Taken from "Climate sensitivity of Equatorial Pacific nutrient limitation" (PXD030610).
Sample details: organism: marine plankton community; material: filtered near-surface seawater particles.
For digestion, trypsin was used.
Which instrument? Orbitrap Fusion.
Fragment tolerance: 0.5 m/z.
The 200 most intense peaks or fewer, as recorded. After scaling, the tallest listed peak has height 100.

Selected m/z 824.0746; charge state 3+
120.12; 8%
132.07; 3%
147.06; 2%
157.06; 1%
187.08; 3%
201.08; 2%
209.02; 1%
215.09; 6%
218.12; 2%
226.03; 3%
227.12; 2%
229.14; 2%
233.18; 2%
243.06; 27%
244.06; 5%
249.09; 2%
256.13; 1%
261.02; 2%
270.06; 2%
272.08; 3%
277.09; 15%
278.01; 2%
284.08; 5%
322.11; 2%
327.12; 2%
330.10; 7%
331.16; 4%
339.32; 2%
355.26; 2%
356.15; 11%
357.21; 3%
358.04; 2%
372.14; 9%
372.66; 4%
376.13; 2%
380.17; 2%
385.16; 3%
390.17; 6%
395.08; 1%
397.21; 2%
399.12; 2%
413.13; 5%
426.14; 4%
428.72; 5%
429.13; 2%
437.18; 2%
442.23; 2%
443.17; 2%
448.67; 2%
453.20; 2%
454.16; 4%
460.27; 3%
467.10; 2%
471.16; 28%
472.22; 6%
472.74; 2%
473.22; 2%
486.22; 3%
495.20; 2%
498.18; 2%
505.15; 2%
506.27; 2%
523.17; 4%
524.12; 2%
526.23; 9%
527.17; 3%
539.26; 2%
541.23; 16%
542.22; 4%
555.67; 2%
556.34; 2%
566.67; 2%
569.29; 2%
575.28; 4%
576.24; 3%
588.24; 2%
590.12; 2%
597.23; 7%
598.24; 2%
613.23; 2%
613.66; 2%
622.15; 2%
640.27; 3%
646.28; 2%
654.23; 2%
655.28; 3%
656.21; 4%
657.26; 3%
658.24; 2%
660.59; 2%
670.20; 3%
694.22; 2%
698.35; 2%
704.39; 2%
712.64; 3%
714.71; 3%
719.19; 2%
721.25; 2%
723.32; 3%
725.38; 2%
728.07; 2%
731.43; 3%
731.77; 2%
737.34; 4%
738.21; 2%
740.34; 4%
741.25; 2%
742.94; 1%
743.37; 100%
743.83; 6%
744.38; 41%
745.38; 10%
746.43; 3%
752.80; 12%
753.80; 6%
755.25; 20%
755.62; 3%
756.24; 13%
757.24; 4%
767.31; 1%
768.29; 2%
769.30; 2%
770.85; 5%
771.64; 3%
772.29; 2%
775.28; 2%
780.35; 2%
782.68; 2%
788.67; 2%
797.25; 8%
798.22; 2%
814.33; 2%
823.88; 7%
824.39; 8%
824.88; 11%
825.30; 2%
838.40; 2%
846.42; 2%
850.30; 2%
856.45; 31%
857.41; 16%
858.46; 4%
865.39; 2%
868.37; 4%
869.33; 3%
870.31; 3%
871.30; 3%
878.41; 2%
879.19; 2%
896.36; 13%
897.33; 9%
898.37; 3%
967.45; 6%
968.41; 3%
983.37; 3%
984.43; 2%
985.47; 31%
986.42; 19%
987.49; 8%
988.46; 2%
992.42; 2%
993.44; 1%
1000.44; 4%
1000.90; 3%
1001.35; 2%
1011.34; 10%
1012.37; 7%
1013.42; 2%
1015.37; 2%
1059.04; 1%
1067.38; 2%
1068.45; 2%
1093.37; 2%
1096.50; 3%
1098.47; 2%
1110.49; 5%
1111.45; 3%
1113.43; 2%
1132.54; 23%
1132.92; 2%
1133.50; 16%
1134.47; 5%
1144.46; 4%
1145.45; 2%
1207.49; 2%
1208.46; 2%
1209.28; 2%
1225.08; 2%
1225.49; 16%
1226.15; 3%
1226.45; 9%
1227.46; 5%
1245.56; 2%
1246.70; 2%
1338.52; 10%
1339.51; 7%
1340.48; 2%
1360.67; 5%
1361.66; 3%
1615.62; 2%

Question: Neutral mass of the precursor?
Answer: 2469.202 Da, found by subtracting 1.00728 from the m/z and multiplying the difference by 3.

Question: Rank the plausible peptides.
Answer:
#1 NQIDPGDGVDVDLFELPADELAK | 99%

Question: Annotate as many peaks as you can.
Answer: 120.12 imm(F), 201.08 y2-NH3+, 215.09 a2+, 226.03 b2-NH3+, 243.06 b2+, 356.15 b3+, 357.21 b3+ isotope, 372.14 y7++, 442.23 y4-H2O+, 454.16 b4-NH3+, 460.27 y4+, 471.16 b4+, 472.22 b4+ isotope, 555.67 b11++, 575.28 y5+, 613.23 b12++, 646.28 y6+, 740.34 b7+, 741.25 b7+ isotope, 743.37 y7+, 797.25 b8+, 798.22 b8+ isotope, 838.40 y8-H2O+, 856.45 y8+, 857.41 y8+ isotope, 896.36 b9+, 897.33 b9+ isotope, 967.45 y9-H2O+, 985.47 y9+, 986.42 y9+ isotope, 1000.44 y19++, 1011.34 b10+, 1012.37 b10+ isotope, 1110.49 b11+, 1111.45 b11+ isotope, 1132.54 y10+, 1225.49 b12+, 1245.56 y11+, 1246.70 y11+ isotope, 1338.52 b13+, 1339.51 b13+ isotope, 1360.67 y12+, 1361.66 y12+ isotope

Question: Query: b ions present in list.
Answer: b2, b3, b4, b7, b8, b9, b10, b11, b12 and b13.

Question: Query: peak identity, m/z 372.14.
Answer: The m/z 372.14 peak is y7++, meaning the last 7 residues (PADELAK), charge 2+.

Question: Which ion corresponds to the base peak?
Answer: m/z 743.37 is labelled y7+, which refers to the last 7 residues (PADELAK), charge 1+.

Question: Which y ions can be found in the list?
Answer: y4, y5, y6, y7, y8, y9, y10, y11, y12 and y19.